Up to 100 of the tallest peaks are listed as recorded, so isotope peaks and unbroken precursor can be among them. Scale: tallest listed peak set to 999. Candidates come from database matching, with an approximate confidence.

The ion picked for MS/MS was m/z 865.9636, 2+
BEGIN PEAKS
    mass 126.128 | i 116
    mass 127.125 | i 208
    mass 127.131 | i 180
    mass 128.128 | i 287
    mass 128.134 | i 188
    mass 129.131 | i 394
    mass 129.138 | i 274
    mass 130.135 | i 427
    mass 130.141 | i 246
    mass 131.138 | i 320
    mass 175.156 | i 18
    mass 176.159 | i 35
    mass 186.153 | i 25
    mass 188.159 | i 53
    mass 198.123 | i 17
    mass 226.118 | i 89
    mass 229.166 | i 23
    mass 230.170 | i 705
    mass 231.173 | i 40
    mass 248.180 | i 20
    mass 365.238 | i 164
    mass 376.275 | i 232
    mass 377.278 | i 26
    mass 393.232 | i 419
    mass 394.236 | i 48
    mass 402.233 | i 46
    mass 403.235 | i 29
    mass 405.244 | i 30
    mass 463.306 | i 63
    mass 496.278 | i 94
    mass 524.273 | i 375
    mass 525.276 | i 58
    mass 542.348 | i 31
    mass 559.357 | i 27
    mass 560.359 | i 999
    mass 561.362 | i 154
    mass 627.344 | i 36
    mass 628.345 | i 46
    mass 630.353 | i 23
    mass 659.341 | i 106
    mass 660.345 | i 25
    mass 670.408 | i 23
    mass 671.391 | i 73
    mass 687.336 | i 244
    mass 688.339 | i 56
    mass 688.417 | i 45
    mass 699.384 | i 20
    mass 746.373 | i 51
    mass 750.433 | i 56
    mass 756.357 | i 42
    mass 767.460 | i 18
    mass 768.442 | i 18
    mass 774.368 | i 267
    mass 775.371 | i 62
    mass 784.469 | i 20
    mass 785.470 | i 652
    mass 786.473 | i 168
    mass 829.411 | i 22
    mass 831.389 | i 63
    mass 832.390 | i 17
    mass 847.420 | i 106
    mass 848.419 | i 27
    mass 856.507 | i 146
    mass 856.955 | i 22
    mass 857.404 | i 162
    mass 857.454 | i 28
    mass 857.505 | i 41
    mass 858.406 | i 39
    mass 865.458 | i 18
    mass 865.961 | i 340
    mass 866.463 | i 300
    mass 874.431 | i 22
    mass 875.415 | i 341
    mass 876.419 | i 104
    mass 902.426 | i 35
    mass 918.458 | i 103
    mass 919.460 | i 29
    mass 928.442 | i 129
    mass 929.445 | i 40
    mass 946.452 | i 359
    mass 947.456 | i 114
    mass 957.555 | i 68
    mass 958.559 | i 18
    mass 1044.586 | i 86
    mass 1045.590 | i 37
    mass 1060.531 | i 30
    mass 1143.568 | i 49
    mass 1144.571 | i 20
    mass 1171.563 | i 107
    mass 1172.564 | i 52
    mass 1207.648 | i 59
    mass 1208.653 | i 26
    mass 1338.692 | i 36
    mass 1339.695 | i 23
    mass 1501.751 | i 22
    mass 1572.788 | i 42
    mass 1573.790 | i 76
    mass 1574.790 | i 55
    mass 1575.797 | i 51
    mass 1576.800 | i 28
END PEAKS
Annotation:
m/z 376.275: y1+
m/z 463.306: y2+
m/z 560.359: y3+
m/z 688.417: y4+
m/z 785.470: y5+
m/z 856.507: y6+
m/z 957.555: y7+
m/z 1044.586: y8+
m/z 1207.648: y9+
m/z 1338.692: y10+
m/z 393.232: b1+
m/z 524.273: b2+
m/z 687.336: b3+
m/z 774.368: b4+
m/z 875.415: b5+
m/z 946.452: b6+
m/z 1171.563: b8+
m/z 542.348: y3-H2O+
m/z 670.408: y4-H2O+
m/z 671.391: y4-NH3+
m/z 767.460: y5-H2O+
m/z 768.442: y5-NH3+
m/z 756.357: b4-H2O+
m/z 857.404: b5-H2O+
m/z 928.442: b6-H2O+
m/z 365.238: a1+
m/z 496.278: a2+
m/z 659.341: a3+
m/z 746.373: a4+
m/z 847.420: a5+
m/z 918.458: a6+
m/z 1143.568: a8+
m/z 856.955: precursor-H2O++
m/z 857.454: precursor-NH3++
m/z 865.961: precursor++
m/z 198.123: int PQ-CO
m/z 226.118: int PQ
m/z 230.170: whole tag
m/z 126.128: tag reporter
m/z 127.125: tag reporter
m/z 127.131: tag reporter
m/z 128.128: tag reporter
m/z 128.134: tag reporter
m/z 129.131: tag reporter
m/z 129.138: tag reporter
m/z 130.135: tag reporter
m/z 130.141: tag reporter
m/z 131.138: tag reporter
m/z 231.173: whole tag iso1
m/z 377.278: y1+ iso1
m/z 394.236: b1+ iso1
m/z 525.276: b2+ iso1
m/z 561.362: y3+ iso1
m/z 660.345: a3+ iso1
m/z 688.339: b3+ iso1
m/z 775.371: b4+ iso1
m/z 786.473: y5+ iso1
m/z 848.419: a5+ iso1
m/z 858.406: b5-H2O+ iso1
m/z 866.463: precursor++ iso1
m/z 876.419: b5+ iso1
m/z 919.460: a6+ iso1
m/z 929.445: b6-H2O+ iso1
m/z 947.456: b6+ iso1
m/z 958.559: y7+ iso1
m/z 1045.590: y8+ iso1
m/z 1144.571: a8+ iso1
m/z 1172.564: b8+ iso1
m/z 1208.653: y9+ iso1
m/z 1339.695: y10+ iso1
Hits:
1. (+229.16)-YMYSTAPQPSK(+229.16) [99%]
PTMs: a TMT 6/10/11-plex tag on the N-terminus and a TMT 6/10/11-plex tag on K11
Molecular formula: C73[13C]8H125N15[15N]2O22S
Precursor error: +0.7 ppm
Explained intensity: 91%
Protein's organism: Drosophila melanogaster
Stretches of unproven order: none

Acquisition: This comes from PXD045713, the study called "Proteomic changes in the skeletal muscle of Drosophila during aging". This sample is of Drosophila melanogaster origin. Proteolysis was carried out with trypsin. Instrument used: Orbitrap Fusion. Fragmentation used: HCD.